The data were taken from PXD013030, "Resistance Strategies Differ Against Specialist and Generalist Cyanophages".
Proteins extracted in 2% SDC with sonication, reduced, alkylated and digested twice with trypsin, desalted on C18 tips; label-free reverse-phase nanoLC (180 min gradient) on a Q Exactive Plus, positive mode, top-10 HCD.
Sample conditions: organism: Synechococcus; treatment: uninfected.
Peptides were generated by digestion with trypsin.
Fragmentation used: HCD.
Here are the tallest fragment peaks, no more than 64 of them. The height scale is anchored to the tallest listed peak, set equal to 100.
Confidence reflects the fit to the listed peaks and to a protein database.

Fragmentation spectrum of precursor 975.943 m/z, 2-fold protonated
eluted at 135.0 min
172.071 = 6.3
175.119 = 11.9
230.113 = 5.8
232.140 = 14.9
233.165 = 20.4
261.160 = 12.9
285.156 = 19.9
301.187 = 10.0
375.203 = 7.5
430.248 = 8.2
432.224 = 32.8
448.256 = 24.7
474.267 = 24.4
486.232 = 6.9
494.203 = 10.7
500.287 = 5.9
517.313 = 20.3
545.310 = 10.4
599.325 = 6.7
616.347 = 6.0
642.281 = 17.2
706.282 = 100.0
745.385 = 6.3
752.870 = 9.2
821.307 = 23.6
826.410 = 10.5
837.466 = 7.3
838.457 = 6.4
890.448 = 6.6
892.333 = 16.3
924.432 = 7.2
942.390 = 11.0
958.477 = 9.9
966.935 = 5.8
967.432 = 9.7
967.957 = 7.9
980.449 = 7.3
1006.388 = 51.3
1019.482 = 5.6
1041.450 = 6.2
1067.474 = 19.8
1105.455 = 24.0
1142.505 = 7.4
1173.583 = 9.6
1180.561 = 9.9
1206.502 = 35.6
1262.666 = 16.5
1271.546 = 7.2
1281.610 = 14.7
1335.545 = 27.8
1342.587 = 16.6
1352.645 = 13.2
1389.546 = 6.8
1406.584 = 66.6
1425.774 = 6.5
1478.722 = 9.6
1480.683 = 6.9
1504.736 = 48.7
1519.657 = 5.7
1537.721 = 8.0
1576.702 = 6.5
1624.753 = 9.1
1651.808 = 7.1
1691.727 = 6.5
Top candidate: FINGIAETVNADPDM[+15.9949]DGR (almost certain)
Modified residues: oxidation on M15 | Formula: C81H127N23O31S | Monoisotopic mass: 1949.8789 Da | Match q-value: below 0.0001 | Observed mass: 1949.871 Da | Residues the ladder does not order: F1-I2, N10-A11, P13-D14, M15-D16
Interpreted peaks: 175.119 is y1, 232.140 is y2, 494.203 is y4, 706.282 is y6, 821.307 is y7, 1006.388 is y9, 1105.455 is y10, 1206.502 is y11, 1335.545 is y12, 1406.584 is y13, 1519.657 is y14, 1576.702 is y15, 261.160 is b2, 375.203 is b3, 432.224 is b4, 545.310 is b5, 616.347 is b6, 745.385 is b7, 642.281 is y6-64, 942.390 is y9-64, 1142.505 is y11-64, 1271.546 is y12-64, 1342.587 is y13-64, 1389.546 is y13-17, 599.325 is b6-17, 233.165 is a2, 517.313 is a5, 966.935 is prec-18(2+), 967.432 is prec-17(2+), 172.071 is NG internal, 285.156 is ING internal
Another precursor seems to contribute: ATKFPSFSQGLAQDPTTR, 2+, precursor 976.50. Ions: 301.187 is b3, 448.256 is b4, 474.267 is y4, 1173.583 is y11, 1478.722 is b14, 1504.736 is y14, 1651.808 is y15